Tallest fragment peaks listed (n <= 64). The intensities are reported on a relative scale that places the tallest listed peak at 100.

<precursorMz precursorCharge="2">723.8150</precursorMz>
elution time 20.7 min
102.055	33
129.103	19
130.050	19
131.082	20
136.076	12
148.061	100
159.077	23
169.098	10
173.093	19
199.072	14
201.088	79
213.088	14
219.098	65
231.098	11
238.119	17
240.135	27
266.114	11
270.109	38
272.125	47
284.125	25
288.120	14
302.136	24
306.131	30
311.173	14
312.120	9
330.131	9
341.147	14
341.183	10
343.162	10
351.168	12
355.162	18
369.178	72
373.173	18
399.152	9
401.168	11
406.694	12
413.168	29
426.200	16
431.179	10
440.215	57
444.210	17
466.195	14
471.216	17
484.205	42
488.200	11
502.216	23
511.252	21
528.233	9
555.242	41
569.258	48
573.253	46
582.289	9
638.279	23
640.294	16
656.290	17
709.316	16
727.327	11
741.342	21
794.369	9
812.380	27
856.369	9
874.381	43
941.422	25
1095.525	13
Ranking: {"ETAEAAPAAEAESAE": "99%"}
Molecular formula: C58H91N15O28; Calculated monoisotopic mass: 1445.6158 Da; Intensity explained: 75%; Bond coverage: 11 of 14; Neutral mass: 1445.615 Da
Peak labels: y1 (148.061), y2 (219.098), y3 (306.131), y9 (874.381), b2 (231.098), b3 (302.136), b4 (431.179), b5 (502.216), b6 (573.253), b8 (741.342), b9 (812.380), b10 (941.422), y1-H2O (130.050), y2-H2O (201.088), y3-H2O (288.120), y5-H2O (488.200), y9-H2O (856.369), b2-H2O (213.088), b3-H2O (284.125), b4-H2O (413.168), b5-H2O (484.205), b6-H2O (555.242), b9-H2O (794.369), a1 (102.055), internal-SA-CO (131.082), internal-SA (159.077), internal-AP (169.098), internal-TA (173.093), internal-AAP (240.135), internal-AEA (272.125), internal-AAPA (311.173), internal-EAE-H2O (312.120), internal-EAE (330.131), internal-AEAA (343.162), internal-EAAP (369.178), internal-TAEA (373.173), internal-AEAE (401.168), internal-PAAEA (440.215), internal-PAAEAE (569.258)

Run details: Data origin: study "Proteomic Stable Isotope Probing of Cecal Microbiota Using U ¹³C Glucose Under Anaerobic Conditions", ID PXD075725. Sample conditions: organism: mouse cecal microbiota; treatment: 100% U-13C glucose labelling; medium: deoxygenated M9 medium with 0.3 g/L sodium thioglycolate; setting: anaerobic incubation. Enzyme: trypsin. Recorded with HCD fragmentation (instrument: Orbitrap Fusion Lumos).